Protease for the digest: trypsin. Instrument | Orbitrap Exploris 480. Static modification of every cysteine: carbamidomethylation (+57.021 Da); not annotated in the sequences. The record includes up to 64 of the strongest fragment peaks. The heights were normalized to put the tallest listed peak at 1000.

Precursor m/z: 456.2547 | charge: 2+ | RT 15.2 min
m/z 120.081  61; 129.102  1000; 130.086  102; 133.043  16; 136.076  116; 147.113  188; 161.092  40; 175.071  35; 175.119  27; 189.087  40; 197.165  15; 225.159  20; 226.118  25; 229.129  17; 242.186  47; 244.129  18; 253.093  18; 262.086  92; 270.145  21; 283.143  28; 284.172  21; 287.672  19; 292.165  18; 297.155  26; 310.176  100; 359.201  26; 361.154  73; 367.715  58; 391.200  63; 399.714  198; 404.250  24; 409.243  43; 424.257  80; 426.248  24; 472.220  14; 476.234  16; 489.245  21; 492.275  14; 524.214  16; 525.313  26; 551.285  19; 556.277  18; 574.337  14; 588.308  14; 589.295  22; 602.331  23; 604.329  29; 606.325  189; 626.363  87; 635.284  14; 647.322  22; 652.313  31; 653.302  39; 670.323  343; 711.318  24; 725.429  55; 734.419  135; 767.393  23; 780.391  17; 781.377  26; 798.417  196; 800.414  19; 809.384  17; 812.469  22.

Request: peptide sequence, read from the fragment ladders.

Precursor m/z 456.2547, charge 2+, neutral mass 910.495 Da.

The y-ion series, read from the C-terminus, with a start of 19.018 (water plus a proton):
y1 147.113: +128.095 = K
y2 310.176: +163.063 = Y
y3 409.243: +99.067 = V
y4 556.277: +147.034 = M(+15.99)
y5 670.323: +114.046 = N
y6 798.417: +128.094 = K
Whole peptide (MH+) minus the last y ion: 113.09 = L/I

The b series goes from the N-terminus, and its starting value is a proton (1.007):
b2 242.186: +241.179 = a gap that may be K + L/I (this step gives no order)
b? 602.331: +360.145 = a gap (residues unknown)
Delta mass, final b ion to full peptide (MH+ minus water): 291.16 = a gap that may be K + Y (this step gives no order)

The peptide assignment is IKNM(+15.99)VYK, for which the calculated mass is 910.495 Da. These steps cannot tell L from I.

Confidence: almost certain, 99%
Peak assignments:
147.113  y1
310.176  y2
409.243  y3
556.277  y4
670.323  y5
798.417  y6
399.714  y6 2+
242.186  b2
602.331  b5
129.102  y1-H2O
130.086  y1-NH3
292.165  y2-H2O
606.325  y5-CH4SO
653.302  y5-NH3
734.419  y6-CH4SO
367.715  y6-CH4SO 2+
391.200  y6-NH3 2+
225.159  b2-NH3
574.337  a5
424.257  precursor-CH4SO 2+
361.154  int(NM(+15.99)V)
489.245  int(KNM(+15.99)V)
524.214  int(NM(+15.99)VY)
136.076  immonium Y